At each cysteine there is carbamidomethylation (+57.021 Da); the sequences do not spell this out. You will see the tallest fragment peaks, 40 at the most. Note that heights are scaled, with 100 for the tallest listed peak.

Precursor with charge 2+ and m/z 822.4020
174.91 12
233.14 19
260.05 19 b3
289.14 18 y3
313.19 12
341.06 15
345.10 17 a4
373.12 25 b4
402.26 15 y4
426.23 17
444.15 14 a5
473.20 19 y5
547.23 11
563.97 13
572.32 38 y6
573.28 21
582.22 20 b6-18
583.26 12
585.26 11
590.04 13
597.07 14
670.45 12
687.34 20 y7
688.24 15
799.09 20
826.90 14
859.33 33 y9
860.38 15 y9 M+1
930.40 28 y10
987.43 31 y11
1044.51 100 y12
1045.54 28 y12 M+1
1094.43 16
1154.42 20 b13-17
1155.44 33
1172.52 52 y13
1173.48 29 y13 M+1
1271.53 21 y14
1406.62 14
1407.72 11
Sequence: GSDLVQGGAGDDVALGGR
Match probability: 0.99
Modified residues: none | Elemental formula: C66H110N22O27 | Calculated monoisotopic mass: 1642.7911 Da | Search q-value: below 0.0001 | Protein match: Hemolysin-type calcium-binding region (Tery_2710, Q111C6) | Protein positions: 140-157 | Protein's organism: Trichodesmium erythraeum | Precursor neutral mass: 1642.789 Da | Order not shown by the fragments: G1-D3, G10-D11, G16-R18

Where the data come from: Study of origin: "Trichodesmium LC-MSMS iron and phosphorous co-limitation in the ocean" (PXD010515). The sample was prepared from Trichodesmium erythraeum IMS101. Conditions of this sample: strain: IMS101. Proteins were cut into peptides with trypsin. Acquired on Orbitrap Fusion. MS2 resolution: low (0.5 m/z tolerance).